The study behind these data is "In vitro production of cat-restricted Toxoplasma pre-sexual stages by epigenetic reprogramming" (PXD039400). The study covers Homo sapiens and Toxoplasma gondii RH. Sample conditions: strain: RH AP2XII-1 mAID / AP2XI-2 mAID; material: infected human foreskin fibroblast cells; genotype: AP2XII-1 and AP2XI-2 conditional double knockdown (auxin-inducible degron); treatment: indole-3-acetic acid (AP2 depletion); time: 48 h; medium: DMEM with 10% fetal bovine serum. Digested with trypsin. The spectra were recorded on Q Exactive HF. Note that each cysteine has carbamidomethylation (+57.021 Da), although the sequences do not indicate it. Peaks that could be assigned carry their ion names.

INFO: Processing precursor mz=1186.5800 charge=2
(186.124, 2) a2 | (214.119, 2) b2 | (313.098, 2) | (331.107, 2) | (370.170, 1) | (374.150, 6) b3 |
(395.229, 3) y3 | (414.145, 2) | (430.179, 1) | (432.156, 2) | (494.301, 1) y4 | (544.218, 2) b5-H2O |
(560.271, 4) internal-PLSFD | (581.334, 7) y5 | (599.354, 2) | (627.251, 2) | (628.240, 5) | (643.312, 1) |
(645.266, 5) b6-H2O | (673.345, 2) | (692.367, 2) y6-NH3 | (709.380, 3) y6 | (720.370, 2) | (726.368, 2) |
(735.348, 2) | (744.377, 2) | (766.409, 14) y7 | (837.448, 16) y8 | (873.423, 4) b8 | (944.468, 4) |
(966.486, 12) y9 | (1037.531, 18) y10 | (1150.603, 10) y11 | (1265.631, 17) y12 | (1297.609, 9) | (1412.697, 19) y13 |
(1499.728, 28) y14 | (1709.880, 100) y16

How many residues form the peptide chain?
The peptide is 22 residues long.

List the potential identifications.
NVCSTTPLSFDIAEAGQSVTFK - confident

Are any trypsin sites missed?
No site was missed.

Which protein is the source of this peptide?
SAG-related sequence SRS22A (TGRH88_032100, A0A7J6K982, Toxoplasma gondii), residues 41 to 62.